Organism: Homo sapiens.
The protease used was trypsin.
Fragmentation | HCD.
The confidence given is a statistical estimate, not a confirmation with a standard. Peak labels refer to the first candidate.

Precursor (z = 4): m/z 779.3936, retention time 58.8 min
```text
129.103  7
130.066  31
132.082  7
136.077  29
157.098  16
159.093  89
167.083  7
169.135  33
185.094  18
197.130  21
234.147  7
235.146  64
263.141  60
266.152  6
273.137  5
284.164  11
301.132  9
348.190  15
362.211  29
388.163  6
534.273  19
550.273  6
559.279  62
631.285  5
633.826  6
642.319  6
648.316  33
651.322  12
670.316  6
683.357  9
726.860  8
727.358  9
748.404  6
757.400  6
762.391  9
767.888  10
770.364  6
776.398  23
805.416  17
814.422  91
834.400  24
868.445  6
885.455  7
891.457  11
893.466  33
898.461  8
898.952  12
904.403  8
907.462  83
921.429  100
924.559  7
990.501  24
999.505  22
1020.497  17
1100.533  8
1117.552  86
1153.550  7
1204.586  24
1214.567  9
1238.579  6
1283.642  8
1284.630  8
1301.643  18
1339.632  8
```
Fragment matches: 234.147 y2, 348.190 y3, 534.273 y4, 648.316 y5, 834.400 y6, 921.429 y7, 1020.497 y8, 1117.552 y9, 559.279 y9^2, 1204.586 y10, 1301.643 y11, 651.322 y11^2, 263.141 b2, 362.211 b3, 757.400 b13^2, 814.422 b14^2, 907.462 b15^2, 999.505 b17^2, 129.103 y1-H2O, 631.285 y5-NH3, 904.403 y7-NH3, 1100.533 y9-NH3, 550.273 y9-H2O^2, 642.319 y11-H2O^2, 805.416 b14-H2O^2, 898.461 b15-H2O^2, 898.952 b15-NH3^2, 990.501 b17-H2O^2, 235.146 a2, 157.098 int(PS-CO), 167.083 int(PS-H2O), 169.135 int(PV-CO), 185.094 int(PS), 197.130 int(PV), 266.152 int(SPV-H2O), 273.137 int(NW-CO), 284.164 int(SPV), 301.132 int(NW), 388.163 int(SWN), 770.364 int(PVSWNW), 136.077 immonium Y, 159.093 immonium W
Possible identities:
  YVVLTTKHHEGFTNWPSPVSWNWNSK, high
Elemental formula: C146H204N38O39
Monoisotopic mass: 3113.5148 Da
Mass error: +9.8 ppm
Organism: Homo sapiens
Measured neutral mass: 3113.545 Da